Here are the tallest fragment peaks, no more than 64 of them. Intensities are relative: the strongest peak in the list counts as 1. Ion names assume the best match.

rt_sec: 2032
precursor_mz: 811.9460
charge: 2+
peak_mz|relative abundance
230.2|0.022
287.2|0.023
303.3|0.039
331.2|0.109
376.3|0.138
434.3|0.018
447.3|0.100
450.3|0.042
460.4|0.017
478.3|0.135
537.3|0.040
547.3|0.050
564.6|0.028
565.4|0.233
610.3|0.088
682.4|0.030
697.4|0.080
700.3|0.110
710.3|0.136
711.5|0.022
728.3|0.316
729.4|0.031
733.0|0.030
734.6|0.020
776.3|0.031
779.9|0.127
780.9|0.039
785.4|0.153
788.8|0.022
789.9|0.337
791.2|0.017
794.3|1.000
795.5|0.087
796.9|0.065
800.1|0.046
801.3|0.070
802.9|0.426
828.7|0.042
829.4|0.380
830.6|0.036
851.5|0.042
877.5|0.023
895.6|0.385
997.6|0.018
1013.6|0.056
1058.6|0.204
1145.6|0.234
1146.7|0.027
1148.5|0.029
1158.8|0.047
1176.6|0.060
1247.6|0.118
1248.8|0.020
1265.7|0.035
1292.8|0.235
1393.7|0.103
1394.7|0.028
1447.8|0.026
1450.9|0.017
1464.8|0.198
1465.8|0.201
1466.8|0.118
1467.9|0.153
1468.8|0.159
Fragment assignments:
ion	m/z
a1	303.3
b1	331.2
y1	376.3
y2	447.3
a2	450.3
b2-18	460.4
b2	478.3
a3	537.3
b3-18	547.3
b3	565.4
y3	610.3
y4	697.4
a4	700.3
b4-18	710.3
b4-18 M+1	711.5
b4	728.3
b4 M+1	729.4
y5	794.3
y5 M+1	795.5
prec-18^2	802.9
b5	829.4
b5 M+1	830.6
y6-18	877.5
y6	895.6
b7	1013.6
y7	1058.6
y8	1145.6
y8 M+1	1146.7
a8	1148.5
b8	1176.6
b9	1247.6
b9 M+1	1248.8
y9	1292.8
Best hit: (tmt)-TFSYTPSYAK(tmt), near certain, 99%
Monoisotopic mass: 1621.8758 Da
Error: +1.0 ppm
Explained intensity: 69%
Cleavages seen: 9 of 9
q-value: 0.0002
Taxon: Mus musculus

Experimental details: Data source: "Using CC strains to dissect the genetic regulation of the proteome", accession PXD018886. Derived from Mus musculus. Conditions of this sample: material: liver; strain: Collaborative Cross inbred strains (mixed); mixed: 10 Collaborative Cross mice of both sexes plus pooled reference channel. The digestion used trypsin. Spectra from Orbitrap Fusion Lumos, fragmentation method CID. Fragment masses are of low resolution, good to about 0.5 m/z.